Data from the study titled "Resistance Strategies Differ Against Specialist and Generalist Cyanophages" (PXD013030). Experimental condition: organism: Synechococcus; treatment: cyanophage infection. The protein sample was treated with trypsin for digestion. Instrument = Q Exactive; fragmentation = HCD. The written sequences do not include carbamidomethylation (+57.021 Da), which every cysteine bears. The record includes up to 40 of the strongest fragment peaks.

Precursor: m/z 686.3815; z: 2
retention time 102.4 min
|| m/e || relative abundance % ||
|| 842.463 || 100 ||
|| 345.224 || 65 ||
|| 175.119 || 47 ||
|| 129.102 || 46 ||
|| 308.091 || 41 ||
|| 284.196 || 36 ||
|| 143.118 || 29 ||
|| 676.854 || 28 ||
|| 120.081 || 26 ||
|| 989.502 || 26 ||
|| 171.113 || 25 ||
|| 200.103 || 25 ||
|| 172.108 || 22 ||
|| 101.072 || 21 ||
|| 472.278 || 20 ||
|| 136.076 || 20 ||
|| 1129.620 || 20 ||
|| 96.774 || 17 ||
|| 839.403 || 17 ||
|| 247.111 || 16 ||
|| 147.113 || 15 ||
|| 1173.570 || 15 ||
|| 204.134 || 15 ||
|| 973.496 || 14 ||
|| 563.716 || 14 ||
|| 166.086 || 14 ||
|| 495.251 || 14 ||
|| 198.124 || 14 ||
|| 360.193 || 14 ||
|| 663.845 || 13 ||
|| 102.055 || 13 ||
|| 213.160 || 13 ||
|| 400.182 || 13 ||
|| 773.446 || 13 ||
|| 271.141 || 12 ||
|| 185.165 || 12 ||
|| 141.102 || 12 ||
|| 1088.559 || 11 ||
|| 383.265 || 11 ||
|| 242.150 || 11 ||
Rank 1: AVIVM[Oxidation]PATTPEVK, probability 99%
Mods: oxidation on M5; Precursor error: +0.4 ppm; Cleavages seen: 6 of 12; Measured neutral mass: 1370.748 Da; Order taken from the database: A1-V2, P6-T9, P10-V12
Peak annotations:
102.055  imm(E)
129.102  y1-H2O
143.118  a2
147.113  y1
171.113  b2
284.196  b3
360.193  IVM[Oxidation] internal
383.265  b4
472.278  y4
495.251  y9²⁺
842.463  y8
989.502  y9
1088.559  y10